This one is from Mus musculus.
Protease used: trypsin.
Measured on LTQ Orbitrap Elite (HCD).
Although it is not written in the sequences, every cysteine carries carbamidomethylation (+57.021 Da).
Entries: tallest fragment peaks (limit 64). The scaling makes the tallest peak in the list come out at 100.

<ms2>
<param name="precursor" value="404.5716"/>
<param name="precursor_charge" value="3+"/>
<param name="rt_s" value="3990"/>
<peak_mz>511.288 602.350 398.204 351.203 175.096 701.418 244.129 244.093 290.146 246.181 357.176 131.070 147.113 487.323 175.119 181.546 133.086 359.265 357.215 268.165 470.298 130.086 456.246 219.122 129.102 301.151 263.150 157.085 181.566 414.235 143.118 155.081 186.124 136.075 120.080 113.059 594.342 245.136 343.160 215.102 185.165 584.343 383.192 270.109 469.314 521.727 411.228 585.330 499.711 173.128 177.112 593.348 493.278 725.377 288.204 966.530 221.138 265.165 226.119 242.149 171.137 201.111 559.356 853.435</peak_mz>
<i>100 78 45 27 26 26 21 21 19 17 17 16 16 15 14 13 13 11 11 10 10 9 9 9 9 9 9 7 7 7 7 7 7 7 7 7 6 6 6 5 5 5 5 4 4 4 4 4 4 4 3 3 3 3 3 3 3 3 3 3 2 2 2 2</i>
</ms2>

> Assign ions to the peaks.
| m/z | ion |
|---|---|
| 147.113 | y1 |
| 246.181 | y2 |
| 359.265 | y3 |
| 487.323 | y4 |
| 602.350 | y5 |
| 701.418 | y6 |
| 244.129 | b2 |
| 398.204 | b4 |
| 511.288 | b5 |
| 725.377 | b7 |
| 853.435 | b8 |
| 966.530 | b9 |
| 129.102 | y1-H2O |
| 130.086 | y1-NH3 |
| 469.314 | y4-H2O |
| 470.298 | y4-NH3 |
| 584.343 | y5-H2O |
| 226.119 | b2-H2O |
| 493.278 | b5-H2O |
| 155.081 | PG internal |
| 215.102 | VD internal |
| 242.149 | QL internal |
| 244.093 | DQ internal |
| 268.165 | PGL internal |
| 270.109 | DPG internal |
| 343.160 | VDQ internal |
| 357.176 | DQL internal |
| 383.192 | DPGL internal |
| 456.246 | LVDQ internal |

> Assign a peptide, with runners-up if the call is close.
KDPGLVDQLVK (confidence 99%)

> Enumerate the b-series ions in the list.
b2, b4, b5, b7, b8 and b9.